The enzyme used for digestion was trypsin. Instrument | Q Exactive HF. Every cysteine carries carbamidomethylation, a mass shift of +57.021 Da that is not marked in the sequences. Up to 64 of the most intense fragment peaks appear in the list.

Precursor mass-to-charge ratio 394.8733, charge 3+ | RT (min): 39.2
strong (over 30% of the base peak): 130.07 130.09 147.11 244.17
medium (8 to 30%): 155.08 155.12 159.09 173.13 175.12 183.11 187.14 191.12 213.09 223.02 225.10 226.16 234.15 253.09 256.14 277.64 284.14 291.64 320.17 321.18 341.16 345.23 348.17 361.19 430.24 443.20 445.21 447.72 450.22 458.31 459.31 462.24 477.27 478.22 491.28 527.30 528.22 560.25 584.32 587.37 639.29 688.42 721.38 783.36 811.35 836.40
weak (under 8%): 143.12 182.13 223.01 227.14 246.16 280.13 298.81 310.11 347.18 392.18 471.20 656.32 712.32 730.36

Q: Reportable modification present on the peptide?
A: The answer is no.

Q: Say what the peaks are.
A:
- 147.11: y1
- 244.17: y2
- 430.24: y3
- 527.30: y4
- 584.32: y5
- 721.38: y6
- 361.19: y6(2+)
- 836.40: y7
- 462.24: b4
- 656.32: b6
- 130.09: y1-NH3
- 226.16: y2-H2O
- 227.14: y2-NH3
- 182.13: b2-H2O
- 183.11: b2-NH3
- 445.21: b4-NH3
- 291.64: b5-NH3(2+)
- 639.29: b6-NH3
- 155.08: int. GP
- 225.10: int. DH-CO
- 253.09: int. DH
- 256.14: int. PW-CO
- 284.14: int. PW
- 310.11: int. DHG
- 341.16: int. GPW
- 471.20: int. AFDH
- 478.22: int. HGPW
- 159.09: imm W

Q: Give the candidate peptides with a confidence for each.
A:
- KAFDHGPWPK, probability 99%

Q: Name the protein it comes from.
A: aldehyde dehydrogenase (NAD(+)) (KK1_012455, A0A151TGI9), residues 105 to 114 (other genes whose proteins hold it: 1).

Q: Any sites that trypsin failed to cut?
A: 1, after K1.

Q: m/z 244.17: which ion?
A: At m/z 244.17: y2, corresponding to the last 2 residues (PK), charge 1+.